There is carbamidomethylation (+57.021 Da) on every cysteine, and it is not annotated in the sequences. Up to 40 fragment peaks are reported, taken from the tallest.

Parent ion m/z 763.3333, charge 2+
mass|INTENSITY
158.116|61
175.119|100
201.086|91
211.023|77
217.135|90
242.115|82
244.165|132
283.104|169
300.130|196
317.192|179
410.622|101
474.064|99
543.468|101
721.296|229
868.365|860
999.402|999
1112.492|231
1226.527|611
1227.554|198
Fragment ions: y_1 175.119, b_3-NH3 283.104, b_3 300.130, y_3 317.192, y_6 721.296, y_7 868.365, y_8 999.402, y_9 1112.492, y_10 1226.527
Peptide call: NGQNLMFCEDAAR, probability 0.99
Modifications: only the fixed ones | Chemical formula: C61H96N20O22S2 | Calculated monoisotopic mass: 1524.6449 Da | Mass error: +4.7 ppm | Explained intensity: 78% | Bond coverage: 7 of 12 | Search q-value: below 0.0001 | From protein: GTP cyclohydrolase FolE2 (folE2, Q6MKE9) | Residues: 249-261 | Observed mass: 1524.652 Da

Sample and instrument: The sample: organism: Bdellovibrio bacteriovorus; material: cells; extract: whole cell extract; method: Q Exactive, HCD, 120 min gradient. The peptides result from digestion with trypsin. Note that fragmentation was by HCD.